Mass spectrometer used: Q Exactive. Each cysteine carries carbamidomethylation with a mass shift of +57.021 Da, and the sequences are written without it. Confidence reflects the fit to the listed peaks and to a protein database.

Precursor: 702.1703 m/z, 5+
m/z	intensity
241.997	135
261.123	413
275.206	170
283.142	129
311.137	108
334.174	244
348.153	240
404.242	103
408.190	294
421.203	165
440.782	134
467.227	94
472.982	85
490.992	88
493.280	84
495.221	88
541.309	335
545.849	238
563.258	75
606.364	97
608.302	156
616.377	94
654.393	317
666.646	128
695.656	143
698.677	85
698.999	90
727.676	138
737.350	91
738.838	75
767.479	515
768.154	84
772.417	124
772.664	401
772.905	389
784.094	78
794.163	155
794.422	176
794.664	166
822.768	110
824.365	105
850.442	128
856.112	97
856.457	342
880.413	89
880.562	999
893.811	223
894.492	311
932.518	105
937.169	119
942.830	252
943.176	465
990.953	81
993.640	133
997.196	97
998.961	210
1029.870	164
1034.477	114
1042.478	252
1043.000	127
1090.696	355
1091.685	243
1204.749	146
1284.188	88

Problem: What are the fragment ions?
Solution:
- 275.21: y2
- 404.24: y3
- 541.31: y4
- 654.39: y5
- 767.48: y6
- 880.56: y7
- 440.78: y7 2+
- 993.64: y8
- 1090.70: y9
- 545.85: y9 2+
- 1204.75: y10
- 932.52: y15 2+
- 784.09: y19 3+
- 856.11: y21 3+
- 893.81: y22 3+
- 942.83: y23 3+
- 997.20: y24 3+
- 334.17: b3
- 421.20: b4
- 348.15: SPY internal
- 408.19: PYF internal
- 493.28: LIHE internal
- 495.22: SPYF internal
- 737.35: PYFITD internal
- 943.18: y23 3+ iso1
- 1091.69: y9 iso1

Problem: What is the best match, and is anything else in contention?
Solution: GYISPYFITDEKTQKCELENPIILIHEKK - confident, 99%

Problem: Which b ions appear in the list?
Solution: b3 and b4.

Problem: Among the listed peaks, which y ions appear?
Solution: y2, y3, y4, y5, y6, y7, y8, y9, y10, y15, y19, y21, y22, y23 and y24.

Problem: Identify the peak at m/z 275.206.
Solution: At m/z 275.206: y2, corresponding to the last 2 residues (KK), charge 1+.

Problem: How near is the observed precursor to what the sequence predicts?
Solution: Compared with the calculated m/z (702.1706), the error amounts to -0.4 ppm.